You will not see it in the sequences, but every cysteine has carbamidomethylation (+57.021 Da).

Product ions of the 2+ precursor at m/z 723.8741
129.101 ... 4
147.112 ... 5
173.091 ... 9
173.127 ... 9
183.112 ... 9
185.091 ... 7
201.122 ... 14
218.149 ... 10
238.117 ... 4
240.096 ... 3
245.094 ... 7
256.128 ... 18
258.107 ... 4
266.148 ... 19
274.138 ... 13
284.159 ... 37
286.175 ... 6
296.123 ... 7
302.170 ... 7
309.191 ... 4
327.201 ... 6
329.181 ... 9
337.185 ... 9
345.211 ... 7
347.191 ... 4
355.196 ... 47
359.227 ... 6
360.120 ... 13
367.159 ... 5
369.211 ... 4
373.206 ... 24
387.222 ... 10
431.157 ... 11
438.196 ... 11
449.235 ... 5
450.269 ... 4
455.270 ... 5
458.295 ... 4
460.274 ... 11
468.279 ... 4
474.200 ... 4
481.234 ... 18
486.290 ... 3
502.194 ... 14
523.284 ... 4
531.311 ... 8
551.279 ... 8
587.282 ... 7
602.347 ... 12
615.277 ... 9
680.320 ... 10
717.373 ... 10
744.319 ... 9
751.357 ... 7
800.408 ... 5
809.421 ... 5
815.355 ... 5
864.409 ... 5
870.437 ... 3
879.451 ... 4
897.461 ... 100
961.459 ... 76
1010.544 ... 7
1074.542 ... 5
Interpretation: VTTAIPM[+15.9949]DAALEAK [firm]
Molecular formula: C62H107N15O22S
Calculated monoisotopic mass: 1445.7436 Da
Precursor error: -6.9 ppm
Intensity explained: 78%
Backbone bonds with an ion: 12 of 13
Protein match: ATP synthase subunit delta (atpH, A5FL33)
Protein positions: 111-124
Protein's organism: Flavobacterium johnsoniae
Observed mass: 1445.734 Da
Order not shown by the fragments: V1-T2
Interpreted peaks: y9-CH4SO 897.461, y9 961.459, b4-H2O 355.196, b3-H2O 284.159, b4 373.206, int. TTA-H2O 256.128, y9 2+ 481.234, int. PM[+15.9949]DAA 502.194, b2 201.122, int. PM[+15.9949]D 360.120, int. TTA 274.138, y6 602.347, int. PM[+15.9949]DA 431.157, y4 460.274, int. TTAI 387.222, y2 218.149, y7 717.373, int. PM[+15.9949]DAAL 615.277, a2 173.127, int. TA 173.091, b2-H2O 183.112, y3-H2O 329.181, y5 531.311, a4 345.211, y10-CH4SO 1010.544, b3 302.170, int. PM[+15.9949] 245.094, int. TAI 286.175, y1 147.112, y10 1074.542, y8-CH4SO 800.408, y9-CH4SO 2+ 449.235, y8 864.409, y1-H2O 129.101, y3 347.191, b5-H2O 468.279, a5 458.295, int. DAA 258.107, b5 486.290

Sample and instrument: Organism: Flavobacterium johnsoniae UW101. Recorded for this sample: strain: UW101; material: soluble fraction; extract: SDS-PAGE gel bands, trypsin digest. Proteins were cut into peptides with trypsin. Instrument = Orbitrap Fusion Lumos.